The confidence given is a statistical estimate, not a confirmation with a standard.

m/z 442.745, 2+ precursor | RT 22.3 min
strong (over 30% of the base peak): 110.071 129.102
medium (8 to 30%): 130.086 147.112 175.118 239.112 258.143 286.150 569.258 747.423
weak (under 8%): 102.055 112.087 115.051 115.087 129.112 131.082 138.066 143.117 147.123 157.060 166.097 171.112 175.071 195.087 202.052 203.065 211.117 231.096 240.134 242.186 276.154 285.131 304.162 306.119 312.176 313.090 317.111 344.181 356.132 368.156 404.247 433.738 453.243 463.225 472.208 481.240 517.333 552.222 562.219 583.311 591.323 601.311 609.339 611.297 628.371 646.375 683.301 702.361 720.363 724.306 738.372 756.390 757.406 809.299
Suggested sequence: HTELKEK
Confidence: confident
Modified residues: none | Source protein: Alpha-2-macroglobulin receptor-associated protein (LRPAP1, P30533) | Position in protein: 221-227 | Taxon: Homo sapiens | Neutral mass: 883.475 Da | Residues the ladder does not order: none
Ion assignments:
immonium E	102.06
immonium H	110.07
y1-H2O	129.10
y1-NH3	130.09
y1	147.11
a2	211.12
TE internal	231.10
b2	239.11
LK internal	242.19
y2-H2O	258.14
y2	276.15
TEL internal	344.18
b3	368.16
y3	404.25
p-H2O++	433.74
a4	453.24
b4-H2O	463.23
b4	481.24
y4	517.33
b5-H2O	591.32
b5	609.34
y5-H2O	628.37
y5	646.38
b6-H2O	720.36
b6	738.37
y6	747.42

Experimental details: organism=Homo sapiens. Experimental condition: material: cultured cells incubated with human plasma; treatment: human plasma and biotin (TurboID proximity labeling); extract: streptavidin pull-down of biotinylated proteins. Proteins were cut into peptides with trypsin. Acquisition details: instrument Q Exactive, fragmentation HCD.